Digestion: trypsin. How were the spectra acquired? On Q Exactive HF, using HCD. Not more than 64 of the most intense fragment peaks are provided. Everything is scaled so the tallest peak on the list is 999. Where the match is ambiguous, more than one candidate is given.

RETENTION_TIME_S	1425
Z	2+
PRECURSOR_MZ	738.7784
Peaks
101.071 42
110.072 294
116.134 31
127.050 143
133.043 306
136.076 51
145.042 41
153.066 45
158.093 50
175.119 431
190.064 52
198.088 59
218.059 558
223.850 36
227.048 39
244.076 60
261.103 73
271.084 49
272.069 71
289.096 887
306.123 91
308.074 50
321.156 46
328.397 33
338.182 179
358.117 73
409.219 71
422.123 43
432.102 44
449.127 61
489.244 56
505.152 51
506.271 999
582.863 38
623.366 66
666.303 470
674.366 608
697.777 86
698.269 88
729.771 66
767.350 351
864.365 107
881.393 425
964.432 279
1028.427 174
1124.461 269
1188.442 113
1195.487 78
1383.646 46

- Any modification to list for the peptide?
  Yes; carbamidomethylation on C1, carbamidomethylation on C4, oxidation on M5 and carbamidomethylation on C8.

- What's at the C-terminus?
  It is arginine (R).

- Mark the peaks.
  {"a(1)": 133.043, "imm Y": 136.076, "y(1)-NH3": 158.093, "y(1)": 175.119, "a(2)": 190.064, "b(2)": 218.059, "a(3)": 261.103, "b(3)-H2O": 271.084, "b(3)": 289.096, "internal C[Carbamidomethyl]M[Oxidation]": 308.074, "y(2)-NH3": 321.156, "y(2)": 338.182, "y(3)": 409.219, "b(4)": 449.127, "y(4)-NH3": 489.244, "y(4)": 506.271, "y(5)": 666.303, "p-H2O 2+": 729.771, "y(6)": 767.350, "y(7)-NH3": 864.365, "y(7)": 881.393, "y(8)-CH4SO": 964.432, "y(8)": 1028.427, "y(9)-CH4SO": 1124.461}

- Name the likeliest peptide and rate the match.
  C[Carbamidomethyl]GAC[Carbamidomethyl]M[Oxidation]NTC[Carbamidomethyl]PAYR [near certain]

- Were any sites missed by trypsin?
  There are none.